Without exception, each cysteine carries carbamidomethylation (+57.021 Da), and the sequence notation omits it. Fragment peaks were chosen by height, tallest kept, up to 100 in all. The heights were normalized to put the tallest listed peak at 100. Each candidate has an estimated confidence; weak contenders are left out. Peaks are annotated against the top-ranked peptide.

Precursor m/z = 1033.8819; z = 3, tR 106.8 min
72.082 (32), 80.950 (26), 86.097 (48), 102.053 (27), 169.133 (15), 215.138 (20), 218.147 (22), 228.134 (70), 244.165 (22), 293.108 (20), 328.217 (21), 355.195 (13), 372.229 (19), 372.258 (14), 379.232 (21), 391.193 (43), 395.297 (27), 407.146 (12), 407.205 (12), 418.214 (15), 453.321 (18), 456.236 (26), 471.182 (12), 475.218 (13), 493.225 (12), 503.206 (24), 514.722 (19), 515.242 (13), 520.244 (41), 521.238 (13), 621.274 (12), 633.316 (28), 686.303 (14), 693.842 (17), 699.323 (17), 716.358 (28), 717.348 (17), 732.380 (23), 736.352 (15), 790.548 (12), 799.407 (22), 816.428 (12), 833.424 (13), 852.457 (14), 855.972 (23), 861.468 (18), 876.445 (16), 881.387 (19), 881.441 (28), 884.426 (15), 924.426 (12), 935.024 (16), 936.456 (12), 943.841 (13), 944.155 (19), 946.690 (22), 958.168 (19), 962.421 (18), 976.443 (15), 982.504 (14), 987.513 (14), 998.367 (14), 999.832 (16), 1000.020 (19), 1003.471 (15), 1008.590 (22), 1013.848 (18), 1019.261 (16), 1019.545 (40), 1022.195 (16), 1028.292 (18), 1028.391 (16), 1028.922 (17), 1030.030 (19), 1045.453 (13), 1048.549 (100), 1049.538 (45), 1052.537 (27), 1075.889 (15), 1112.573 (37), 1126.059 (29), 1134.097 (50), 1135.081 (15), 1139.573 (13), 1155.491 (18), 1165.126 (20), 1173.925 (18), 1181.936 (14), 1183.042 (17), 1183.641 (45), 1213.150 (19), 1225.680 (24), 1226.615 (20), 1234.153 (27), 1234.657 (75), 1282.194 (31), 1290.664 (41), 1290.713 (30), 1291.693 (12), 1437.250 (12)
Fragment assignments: y(2) +PK at 244.165 | y(6) at 736.352 | y(7)^2 +V at 418.214 | y(18)^2 at 1000.020 | y(19)^2 +P at 1048.549 | y(20)^2 +K[Carbamyl] at 1134.097 | y(21)^2 +V at 1183.641 | y(22)^2 +T at 1234.153 | y(23)^2 +L at 1290.713 | y(25)^3 +YE at 958.168 | b(2) +LN at 228.134 | b(3) +Y at 391.193 | b(4) +E at 520.244 | b(5) +L at 633.316 | b(7) +TV at 833.424 | y(3)-H2O at 355.195 | y(23)-NH3^2 at 1282.194 | b(4)-NH3 at 503.206 | b(6)-H2O at 716.358 | b(6)-NH3 at 717.348 | b(7)-NH3 at 816.428 | b(8)-NH3 at 987.513 | imm V at 72.082 | imm L/I at 86.097 | y(22)^2+i at 1234.657
Possible identities: {"LNYELTVK[Carbamyl]PVILGLETDHSVVAEYEPK": "40%"}
Neutral mass: 3098.624 Da

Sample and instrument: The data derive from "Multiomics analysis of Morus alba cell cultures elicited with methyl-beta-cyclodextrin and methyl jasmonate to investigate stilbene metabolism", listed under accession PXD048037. The sample is from Morus alba. Sample details: material: suspension culture cells; extract: total protein, phenol extraction, tryptic digest. The protease here was trypsin. Instrument = 6550 iFunnel Q-TOF LC/MS; fragmentation = CID.